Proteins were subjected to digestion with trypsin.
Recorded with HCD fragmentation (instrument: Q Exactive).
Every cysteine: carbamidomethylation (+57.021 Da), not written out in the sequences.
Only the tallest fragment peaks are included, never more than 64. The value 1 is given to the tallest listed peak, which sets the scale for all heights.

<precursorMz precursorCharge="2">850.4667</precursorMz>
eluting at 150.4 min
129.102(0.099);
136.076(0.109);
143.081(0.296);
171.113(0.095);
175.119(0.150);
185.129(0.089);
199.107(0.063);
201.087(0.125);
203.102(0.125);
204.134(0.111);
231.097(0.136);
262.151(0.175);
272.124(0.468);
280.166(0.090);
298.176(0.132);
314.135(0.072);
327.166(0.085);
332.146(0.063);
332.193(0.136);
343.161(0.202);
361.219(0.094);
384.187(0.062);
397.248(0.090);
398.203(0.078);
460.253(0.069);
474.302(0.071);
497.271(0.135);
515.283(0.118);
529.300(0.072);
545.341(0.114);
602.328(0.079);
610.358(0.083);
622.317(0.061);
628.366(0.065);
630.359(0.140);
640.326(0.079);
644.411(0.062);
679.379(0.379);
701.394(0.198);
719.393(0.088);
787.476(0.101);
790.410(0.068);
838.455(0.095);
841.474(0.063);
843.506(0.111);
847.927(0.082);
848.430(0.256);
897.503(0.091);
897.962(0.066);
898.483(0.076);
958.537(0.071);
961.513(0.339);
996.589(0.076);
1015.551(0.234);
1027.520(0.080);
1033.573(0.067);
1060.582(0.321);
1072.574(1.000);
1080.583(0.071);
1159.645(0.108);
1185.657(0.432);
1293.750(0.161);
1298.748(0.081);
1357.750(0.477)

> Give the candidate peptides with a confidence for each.
VASGSLLGGDAQVALVSR
Confidence: 99%

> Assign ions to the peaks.
- y1, 175.12
- y2, 262.15
- y3, 361.22
- y4, 474.30
- y5, 545.34
- y6, 644.41
- y8, 843.51
- y9, 958.54
- y10, 1015.55
- y11, 1072.57
- y12, 1185.66
- y13, 1298.75
- b2, 171.11
- b6, 515.28
- b7, 628.37
- b5-H2O, 384.19
- b6-H2O, 497.27
- b7-H2O, 610.36
- LGGD internal, 343.16

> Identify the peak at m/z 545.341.
Assignment for m/z 545.341: y5, i.e. the last 5 residues (ALVSR), charge 1+.

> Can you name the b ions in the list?
b2, b6 and b7.

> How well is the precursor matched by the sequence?
The m/z calculates to 850.4705, so the error is -4.5 ppm.